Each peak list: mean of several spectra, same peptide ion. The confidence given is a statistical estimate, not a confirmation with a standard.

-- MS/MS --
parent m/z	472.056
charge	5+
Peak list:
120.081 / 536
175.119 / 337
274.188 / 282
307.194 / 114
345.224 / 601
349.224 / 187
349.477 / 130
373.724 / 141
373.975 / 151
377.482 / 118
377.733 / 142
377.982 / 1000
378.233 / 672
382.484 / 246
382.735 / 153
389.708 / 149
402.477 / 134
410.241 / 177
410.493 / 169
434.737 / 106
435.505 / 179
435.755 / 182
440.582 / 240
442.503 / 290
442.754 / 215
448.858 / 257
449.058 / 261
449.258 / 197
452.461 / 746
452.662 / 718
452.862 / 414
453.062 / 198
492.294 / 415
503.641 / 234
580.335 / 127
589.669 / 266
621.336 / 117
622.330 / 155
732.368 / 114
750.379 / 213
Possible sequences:
1) [iTRAQ4plex]-RK[iTRAQ4plex]PERK[iTRAQ4plex]PS[Phospho]DEEFAVR (prob. 0.90)
Modifications: an iTRAQ 4-plex tag on the N-terminus, an iTRAQ 4-plex tag on K2, an iTRAQ 4-plex tag on K6 and phosphorylation on S8
Molecular formula: C91[13C]9H167N29[15N]3O31P
Bonds covered: 6 of 14
Source protein: Rho guanine nucleotide exchange factor 7 (Arhgef7, Q9ES28)
Location: 666-680
Organism: Mus musculus
Fragment assignments:
m/z 120.081: imm. F
m/z 175.119: y1
m/z 274.188: y2
m/z 345.224: y3
m/z 452.461: p-H3PO4^5
m/z 452.662: p-H3PO4^5 isotope
m/z 452.862: p-H3PO4^5 2nd isotope
m/z 453.062: p-H3PO4^5 3rd isotope
m/z 492.294: y4
m/z 621.336: y5
m/z 622.330: b11^3
m/z 732.368: y6-H2O
m/z 750.379: y6

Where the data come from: The analysed material came from Mus musculus. The data were collected using HCD fragmentation.